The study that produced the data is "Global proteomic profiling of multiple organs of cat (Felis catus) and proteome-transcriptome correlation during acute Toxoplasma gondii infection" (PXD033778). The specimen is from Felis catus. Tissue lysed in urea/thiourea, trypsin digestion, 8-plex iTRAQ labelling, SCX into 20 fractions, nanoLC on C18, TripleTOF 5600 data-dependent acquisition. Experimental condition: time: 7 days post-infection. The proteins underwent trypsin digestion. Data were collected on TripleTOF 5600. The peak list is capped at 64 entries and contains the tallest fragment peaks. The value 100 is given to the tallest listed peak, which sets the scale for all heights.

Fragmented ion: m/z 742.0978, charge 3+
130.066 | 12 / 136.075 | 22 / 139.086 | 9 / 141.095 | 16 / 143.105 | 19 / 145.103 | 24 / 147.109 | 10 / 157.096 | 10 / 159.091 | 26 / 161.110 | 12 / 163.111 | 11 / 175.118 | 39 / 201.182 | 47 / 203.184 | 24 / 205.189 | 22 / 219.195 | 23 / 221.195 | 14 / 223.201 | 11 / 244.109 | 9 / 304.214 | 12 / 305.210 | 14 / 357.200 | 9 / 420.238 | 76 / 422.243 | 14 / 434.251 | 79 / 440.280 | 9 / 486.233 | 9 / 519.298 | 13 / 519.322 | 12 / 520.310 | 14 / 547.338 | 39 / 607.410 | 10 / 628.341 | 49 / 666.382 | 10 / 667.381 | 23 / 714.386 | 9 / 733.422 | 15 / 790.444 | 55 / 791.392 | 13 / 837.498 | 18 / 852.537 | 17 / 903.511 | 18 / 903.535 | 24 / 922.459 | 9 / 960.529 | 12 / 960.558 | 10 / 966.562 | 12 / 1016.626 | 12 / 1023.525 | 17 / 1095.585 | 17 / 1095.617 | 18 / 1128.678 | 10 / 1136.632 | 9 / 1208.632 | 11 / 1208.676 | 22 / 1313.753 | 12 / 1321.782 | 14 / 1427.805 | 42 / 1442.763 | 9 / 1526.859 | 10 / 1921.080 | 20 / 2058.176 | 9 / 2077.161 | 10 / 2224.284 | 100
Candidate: (itraq8)-ELWGLLIEETEK(itraq8)R
Confidence: high
Modifications: an iTRAQ 8-plex tag on the N-terminus and an iTRAQ 8-plex tag on K12 | Molecular formula: C87[13C]14H166N24[15N]2O29 | Bond coverage: 11 of 12 | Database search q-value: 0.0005 | From protein: Spectrin beta chain (SPTBN1, A0ABI7VQT8)
Fragment assignments:
mz,ion
175.118,y1 +R
607.410,y2 +K(itraq8)
304.214,y2++
837.498,y4 +TE
966.562,y5 +E
1095.585,y6 +E
1208.676,y7 +I
1321.782,y8 +L
434.251,b1 +(itraq8)-E
547.338,b2 +L
733.422,b3 +W
790.444,b4 +G
903.535,b5 +L
1016.626,b6 +L
2224.284,parent
159.091,immonium W
305.210,cleaved tag